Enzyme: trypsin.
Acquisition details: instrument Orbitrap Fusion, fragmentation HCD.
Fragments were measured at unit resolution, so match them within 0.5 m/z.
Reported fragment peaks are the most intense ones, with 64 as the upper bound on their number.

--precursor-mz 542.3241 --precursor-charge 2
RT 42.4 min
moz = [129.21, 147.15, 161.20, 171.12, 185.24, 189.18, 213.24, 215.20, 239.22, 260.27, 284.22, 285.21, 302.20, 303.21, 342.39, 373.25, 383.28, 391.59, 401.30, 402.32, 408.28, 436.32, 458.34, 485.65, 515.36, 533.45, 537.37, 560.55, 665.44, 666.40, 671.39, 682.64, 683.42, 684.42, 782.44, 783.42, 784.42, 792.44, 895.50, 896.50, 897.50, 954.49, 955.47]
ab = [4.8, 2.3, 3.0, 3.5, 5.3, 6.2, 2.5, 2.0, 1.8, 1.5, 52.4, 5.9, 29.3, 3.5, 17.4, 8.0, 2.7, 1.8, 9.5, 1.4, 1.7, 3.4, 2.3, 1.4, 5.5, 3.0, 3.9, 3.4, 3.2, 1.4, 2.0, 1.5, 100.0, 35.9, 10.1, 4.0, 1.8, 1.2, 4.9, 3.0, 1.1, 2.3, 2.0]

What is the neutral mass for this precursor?
Neutral mass: 1082.634 Da; formula: (m/z − 1.00728) × 2.

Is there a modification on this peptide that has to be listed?
No, none.

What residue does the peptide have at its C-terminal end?
Lysine (K).

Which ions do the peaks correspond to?
147.15 (y1+ +K), 458.34 (y4+ +PIT), 515.36 (y5+ +G), 683.42 (y7+ +PA), 342.39 (y7++), 782.44 (y8+ +V), 895.50 (y9+ +L), 189.18 (b2+ +ST), 302.20 (b3+ +L), 401.30 (b4+ +V), 129.21 (y1-H2O+), 665.44 (y7-H2O+), 171.12 (b2-H2O+), 284.22 (b3-H2O+), 383.28 (b4-H2O+), 161.20 (a2+), 373.25 (a4+), 533.45 (precursor-H2O++), 402.32 (b4+ isotope), 684.42 (y7+ isotope), 783.42 (y8+ isotope), 896.50 (y9+ isotope)

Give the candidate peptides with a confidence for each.
STLVPAGPITK (confident, 99%)